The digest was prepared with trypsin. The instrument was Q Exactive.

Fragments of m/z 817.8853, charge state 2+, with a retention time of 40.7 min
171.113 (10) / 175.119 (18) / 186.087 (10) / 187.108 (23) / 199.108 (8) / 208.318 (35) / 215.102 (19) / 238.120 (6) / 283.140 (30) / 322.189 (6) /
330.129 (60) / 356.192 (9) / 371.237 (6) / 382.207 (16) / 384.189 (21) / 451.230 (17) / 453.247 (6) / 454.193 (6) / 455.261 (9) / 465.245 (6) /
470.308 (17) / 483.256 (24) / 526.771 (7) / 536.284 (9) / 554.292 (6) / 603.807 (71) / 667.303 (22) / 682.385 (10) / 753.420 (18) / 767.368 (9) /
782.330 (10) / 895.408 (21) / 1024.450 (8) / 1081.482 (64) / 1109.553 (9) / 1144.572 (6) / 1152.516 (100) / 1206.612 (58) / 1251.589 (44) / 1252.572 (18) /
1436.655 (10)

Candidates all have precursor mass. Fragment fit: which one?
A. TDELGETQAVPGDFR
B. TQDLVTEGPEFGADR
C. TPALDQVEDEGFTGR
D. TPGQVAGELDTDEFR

Answer: D

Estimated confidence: high
Marked peaks: 171.113 a2 | 175.119 y1 | 186.087 int. GQ | 199.108 b2 | 238.120 b3-H2O | 283.140 int. PGQ | 322.189 y2 | 356.192 a4 | 382.207 int. PGQV | 384.189 b4 | 451.230 y3 | 453.247 int. PGQVA | 455.261 a5 | 465.245 b5-H2O | 483.256 b5 | 536.284 b6-H2O | 554.292 b6 | 667.303 y5 | 767.368 y14²⁺ | 782.330 y6 | 895.408 y7 | 1024.450 y8 | 1081.482 y9 | 1152.516 y10 | 1251.589 y11 | 1436.655 y13